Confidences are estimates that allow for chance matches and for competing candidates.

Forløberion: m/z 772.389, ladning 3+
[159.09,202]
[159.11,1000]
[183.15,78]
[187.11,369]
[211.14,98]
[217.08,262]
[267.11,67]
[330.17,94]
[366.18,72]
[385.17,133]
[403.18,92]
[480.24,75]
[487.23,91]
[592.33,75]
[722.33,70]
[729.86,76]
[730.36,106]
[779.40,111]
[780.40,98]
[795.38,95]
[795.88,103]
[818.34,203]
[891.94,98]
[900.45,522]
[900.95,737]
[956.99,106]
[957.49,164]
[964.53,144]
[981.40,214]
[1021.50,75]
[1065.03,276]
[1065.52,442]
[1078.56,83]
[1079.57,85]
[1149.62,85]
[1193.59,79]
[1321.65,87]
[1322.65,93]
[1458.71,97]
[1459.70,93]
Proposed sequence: SVSELPIMHQDWLNGKE(+57.02)FK (moderate)
Explained peaks:
159.09	imm(W)
159.11	a2
183.15	int. LP-28
187.11	b2
211.14	int. LP
217.08	int. SE
330.17	int. SEL
385.17	b4-18
403.18	b4
480.24	y3
722.33	int. PIMHQD
729.86	y11^2
730.36	y11^2+i
779.40	y6
795.38	y12^2
795.88	y12^2+i
891.94	y14-17^2
900.45	y14^2
900.95	y14^2+i
956.99	y15^2
957.49	y15^2+i
1065.03	y17^2
1065.52	y17^2+i
1078.56	y8
1079.57	y8+i
1193.59	y9
1321.65	y10
1322.65	y10+i
1458.71	y11

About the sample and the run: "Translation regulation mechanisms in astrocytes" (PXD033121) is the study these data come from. The sample is from Mus musculus. The enzyme used for digestion was trypsin. Fragmentation: HCD; instrument: Q Exactive HF.